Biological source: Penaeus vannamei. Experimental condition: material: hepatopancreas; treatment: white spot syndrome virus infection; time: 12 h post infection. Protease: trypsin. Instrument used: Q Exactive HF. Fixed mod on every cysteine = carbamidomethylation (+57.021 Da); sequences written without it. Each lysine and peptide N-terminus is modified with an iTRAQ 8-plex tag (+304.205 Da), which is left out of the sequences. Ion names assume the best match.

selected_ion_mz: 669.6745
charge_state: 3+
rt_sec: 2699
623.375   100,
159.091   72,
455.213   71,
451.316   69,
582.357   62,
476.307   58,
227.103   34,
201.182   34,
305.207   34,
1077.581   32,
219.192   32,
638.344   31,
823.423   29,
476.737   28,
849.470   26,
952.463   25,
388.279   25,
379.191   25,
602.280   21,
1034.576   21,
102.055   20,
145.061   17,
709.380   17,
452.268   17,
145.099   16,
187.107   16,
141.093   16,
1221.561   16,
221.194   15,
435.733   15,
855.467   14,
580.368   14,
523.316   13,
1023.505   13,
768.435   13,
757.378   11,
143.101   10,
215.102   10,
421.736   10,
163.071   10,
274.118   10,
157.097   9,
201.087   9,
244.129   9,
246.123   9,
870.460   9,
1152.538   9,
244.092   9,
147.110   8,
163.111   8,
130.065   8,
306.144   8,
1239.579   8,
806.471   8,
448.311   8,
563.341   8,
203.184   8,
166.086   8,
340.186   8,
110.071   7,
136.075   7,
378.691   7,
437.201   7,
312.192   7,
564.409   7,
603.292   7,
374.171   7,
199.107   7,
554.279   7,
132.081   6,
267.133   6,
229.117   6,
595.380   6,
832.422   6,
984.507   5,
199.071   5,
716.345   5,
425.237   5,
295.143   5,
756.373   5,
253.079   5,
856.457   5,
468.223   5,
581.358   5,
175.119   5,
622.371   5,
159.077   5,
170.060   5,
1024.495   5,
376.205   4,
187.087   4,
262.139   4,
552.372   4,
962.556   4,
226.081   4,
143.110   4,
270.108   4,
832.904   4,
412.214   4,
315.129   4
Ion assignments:
- y1, 451.316
- y2, 582.357
- y3, 768.435
- y4, 855.467
- y5, 984.507
- b2, 523.316
- b3, 638.344
- b4, 709.380
- b5, 823.423
- b6, 952.463
- b7, 1023.505
- b8, 1152.538
- b9, 1239.579
- y3-NH3++, 376.205
- b9-H2O, 1221.561
- internal ANE, 315.129
- E immonium, 102.055
- W immonium, 159.091
Top hit: FADANEAESWMK (confidence 0.99)
PTMs: only the fixed ones | Explained intensity: 28% | Bonds covered: 10 of 11 | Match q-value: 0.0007 | Protein's organism: Penaeus vannamei | Precursor neutral mass: 2006.002 Da | Peptide ends: one end was not made by the enzyme | Residues whose order the peaks leave open: F1-A2